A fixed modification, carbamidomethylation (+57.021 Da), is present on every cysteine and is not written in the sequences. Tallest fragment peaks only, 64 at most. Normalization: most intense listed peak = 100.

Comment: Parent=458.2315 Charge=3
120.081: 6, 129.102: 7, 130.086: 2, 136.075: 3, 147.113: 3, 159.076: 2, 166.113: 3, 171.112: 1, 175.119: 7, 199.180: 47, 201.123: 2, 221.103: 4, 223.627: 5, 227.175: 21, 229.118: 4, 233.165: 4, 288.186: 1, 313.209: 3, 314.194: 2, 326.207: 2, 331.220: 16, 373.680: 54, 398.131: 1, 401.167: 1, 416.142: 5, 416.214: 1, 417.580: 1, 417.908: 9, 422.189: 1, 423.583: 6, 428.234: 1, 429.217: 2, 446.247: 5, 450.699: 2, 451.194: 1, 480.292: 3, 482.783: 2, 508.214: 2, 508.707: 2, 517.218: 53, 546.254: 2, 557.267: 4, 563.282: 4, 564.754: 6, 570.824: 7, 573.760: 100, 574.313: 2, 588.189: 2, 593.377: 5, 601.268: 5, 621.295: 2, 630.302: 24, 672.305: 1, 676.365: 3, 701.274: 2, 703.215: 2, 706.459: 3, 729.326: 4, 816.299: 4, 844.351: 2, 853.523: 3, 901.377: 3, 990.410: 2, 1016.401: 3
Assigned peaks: {"166.113": "y_2²⁺", "175.119": "y_1", "199.180": "a_2", "201.123": "int. ID-CO", "223.627": "y_3²⁺", "227.175": "b_2", "229.118": "int. ID", "313.209": "y_2-H2O", "314.194": "y_2-NH3", "331.220": "y_2", "373.680": "y_7²⁺", "401.167": "int. IDGD", "422.189": "y_8-H2O²⁺", "428.234": "y_3-H2O", "429.217": "y_3-NH3", "446.247": "y_3", "450.699": "y_9-H2O²⁺", "451.194": "y_9-NH3²⁺", "508.214": "y_10-H2O²⁺", "508.707": "y_10-NH3²⁺", "517.218": "y_10²⁺", "564.754": "y_11-H2O²⁺", "573.760": "y_11²⁺", "601.268": "y_5-NH3", "621.295": "y_12-H2O²⁺", "630.302": "y_12²⁺", "672.305": "y_6-NH3", "729.326": "y_7-NH3", "844.351": "y_8-NH3", "901.377": "y_9-NH3", "1016.401": "y_10-NH3"}
Candidates:
* LLIDGDGAGDDRR (99%)
PTMs: none
Explained intensity: 78%
Backbone bonds with an ion: 7 of 12
Measured neutral mass: 1371.673 Da
Residues whose order the peaks leave open: D4-D6, G7-D10

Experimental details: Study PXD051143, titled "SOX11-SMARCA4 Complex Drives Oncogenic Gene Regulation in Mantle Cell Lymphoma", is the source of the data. This one is from Homo sapiens. Experimental condition: strain: JVM2; material: nuclear protein extract; genotype: BioID2-SOX11 fusion; treatment: doxycycline 0.1 ug/mL and biotin 50 uM; time: 24 h; extract: streptavidin pull-down of biotinylated proteins. The digesting enzyme was trypsin. These are HCD spectra acquired on Orbitrap Fusion Lumos.